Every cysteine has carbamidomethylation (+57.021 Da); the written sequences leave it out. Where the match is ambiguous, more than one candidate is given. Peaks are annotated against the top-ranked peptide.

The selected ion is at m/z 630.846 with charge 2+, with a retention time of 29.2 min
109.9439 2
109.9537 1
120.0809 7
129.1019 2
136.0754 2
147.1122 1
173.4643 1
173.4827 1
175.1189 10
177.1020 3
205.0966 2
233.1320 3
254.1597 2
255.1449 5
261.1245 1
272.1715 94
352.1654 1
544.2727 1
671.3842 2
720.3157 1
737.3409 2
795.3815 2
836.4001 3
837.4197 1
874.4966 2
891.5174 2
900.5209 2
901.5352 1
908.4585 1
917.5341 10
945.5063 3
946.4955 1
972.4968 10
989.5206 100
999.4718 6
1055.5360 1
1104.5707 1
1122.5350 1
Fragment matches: 175.1189: y1+ +R; 272.1715: y2+ +P; 874.4966: b7+; 989.5206: b8+ +D; 254.1597: y2-H2O+; 255.1449: y2-NH3+; 671.3842: b6-NH3+; 972.4968: b8-NH3+; 120.0809: immonium F
Peptide candidates:
- RFTLVAWDPR (90%)
Monoisotopic mass: 1259.6775 Da; Cleavages seen: 3 of 9; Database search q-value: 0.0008; Protein: Serine hydrolase BPHL (Bphl, Q8R164); Location: 88-97; Species: Mus musculus; Precursor neutral mass: 1259.677 Da; Residues whose order the peaks leave open: R1-W7

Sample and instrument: Organism of origin: Mus musculus. Experimental condition: material: liver tissue; health: tumour-adjacent tissue. The proteins were cleaved with trypsin. How were the spectra acquired? On Orbitrap Fusion, using HCD.